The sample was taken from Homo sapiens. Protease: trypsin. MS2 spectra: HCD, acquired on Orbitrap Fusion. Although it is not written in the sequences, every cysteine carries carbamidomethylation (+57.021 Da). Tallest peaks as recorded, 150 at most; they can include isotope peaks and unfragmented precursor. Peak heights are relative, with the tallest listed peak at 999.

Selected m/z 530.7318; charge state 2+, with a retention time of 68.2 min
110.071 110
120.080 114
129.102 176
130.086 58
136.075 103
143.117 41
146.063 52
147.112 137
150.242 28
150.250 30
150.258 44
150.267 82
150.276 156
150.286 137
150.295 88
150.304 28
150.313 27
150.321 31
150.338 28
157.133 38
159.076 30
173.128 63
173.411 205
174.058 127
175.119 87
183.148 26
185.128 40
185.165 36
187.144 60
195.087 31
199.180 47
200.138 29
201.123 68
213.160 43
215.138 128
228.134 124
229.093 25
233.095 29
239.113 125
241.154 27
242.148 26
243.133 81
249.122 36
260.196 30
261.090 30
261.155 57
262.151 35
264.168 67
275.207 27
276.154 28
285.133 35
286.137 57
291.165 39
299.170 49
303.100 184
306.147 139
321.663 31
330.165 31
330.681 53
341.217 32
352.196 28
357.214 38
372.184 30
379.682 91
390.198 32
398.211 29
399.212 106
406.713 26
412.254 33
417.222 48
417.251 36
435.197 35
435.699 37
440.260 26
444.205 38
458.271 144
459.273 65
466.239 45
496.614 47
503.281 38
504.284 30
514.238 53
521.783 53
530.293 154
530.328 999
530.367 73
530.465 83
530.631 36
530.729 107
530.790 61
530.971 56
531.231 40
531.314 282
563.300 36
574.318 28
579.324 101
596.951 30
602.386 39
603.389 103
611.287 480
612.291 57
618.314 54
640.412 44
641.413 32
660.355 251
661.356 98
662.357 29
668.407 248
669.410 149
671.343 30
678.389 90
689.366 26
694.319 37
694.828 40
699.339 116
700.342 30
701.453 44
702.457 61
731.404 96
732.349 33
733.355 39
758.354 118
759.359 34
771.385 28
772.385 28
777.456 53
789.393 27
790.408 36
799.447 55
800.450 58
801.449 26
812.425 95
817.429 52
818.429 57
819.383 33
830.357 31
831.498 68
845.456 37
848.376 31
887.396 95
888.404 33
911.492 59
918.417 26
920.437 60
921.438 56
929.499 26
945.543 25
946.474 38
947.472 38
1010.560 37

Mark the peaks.
y1 at 175.119 | y2 at 262.151 | y3 at 399.212 | y4 at 514.238 | y5 at 611.287 | y5++ at 306.147 | y6 at 758.354 | y6++ at 379.682 | y7 at 887.396 | y7++ at 444.205 | b1 at 174.058 | b2 at 303.100 | y7-H2O++ at 435.197 | a1 at 146.063 | parent++ at 530.729 | imm. H at 110.071 | imm. F at 120.080 | y7-H2O++ iso1 at 435.699 | parent++ iso1 at 531.231 | y5 iso1 at 612.291 | y6 iso1 at 759.359 | y7 iso1 at 888.404

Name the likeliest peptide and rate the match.
(ac)-MEFPDHSR
Probability correct: 0.99